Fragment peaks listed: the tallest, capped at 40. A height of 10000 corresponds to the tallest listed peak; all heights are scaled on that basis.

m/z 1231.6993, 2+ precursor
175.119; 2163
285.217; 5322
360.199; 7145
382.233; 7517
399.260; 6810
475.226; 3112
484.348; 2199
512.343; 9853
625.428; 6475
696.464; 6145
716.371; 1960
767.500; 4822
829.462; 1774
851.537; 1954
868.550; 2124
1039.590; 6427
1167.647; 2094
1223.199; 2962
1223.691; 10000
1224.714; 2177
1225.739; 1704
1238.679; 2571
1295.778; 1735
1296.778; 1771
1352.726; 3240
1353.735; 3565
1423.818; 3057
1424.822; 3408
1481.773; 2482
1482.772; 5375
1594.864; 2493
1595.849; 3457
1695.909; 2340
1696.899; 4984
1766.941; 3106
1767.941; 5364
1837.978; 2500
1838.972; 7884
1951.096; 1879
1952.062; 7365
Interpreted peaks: 175.119 -> y(1), 360.199 -> y(3), 475.226 -> y(4), 716.371 -> y(6), 829.462 -> y(7), 1039.590 -> y(9), 1167.647 -> y(10), 1238.679 -> y(11), 1352.726 -> y(12), 1481.773 -> y(13), 1594.864 -> y(14), 1695.909 -> y(15), 1766.941 -> y(16), 1837.978 -> y(17), 1951.096 -> y(18), 696.464 -> b(6), 767.500 -> b(7), 868.550 -> b(8), 1224.714 -> b(11), 1423.818 -> b(13), 1223.199 -> p-NH3 2+, 1353.735 -> y(12) iso1, 1424.822 -> b(13) iso1, 1767.941 -> y(16) iso1
Matches:
- RNKIIAATIENAQPILQIDNAR 99%
Chemical formula: C106H184N34O33 | Error: +3.1 ppm | Intensity explained: 48% | Neutral mass: 2461.384 Da | Order not fixed by the main ion series: R1-I4, P14-I15, Q17-I18, N20-A21

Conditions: Taxon: Homo sapiens. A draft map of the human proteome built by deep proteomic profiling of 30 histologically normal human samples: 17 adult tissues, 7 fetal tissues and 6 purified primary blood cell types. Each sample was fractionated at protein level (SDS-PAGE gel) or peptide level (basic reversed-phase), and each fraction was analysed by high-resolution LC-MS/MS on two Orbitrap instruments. Conditions of this sample: clinical group: histologically normal; time: adult; material: urinary bladder; extract: SDS-PAGE gel protein fractionation; method: gel fractionation, LTQ Orbitrap Elite; fraction: 01. Fragmentation type: HCD.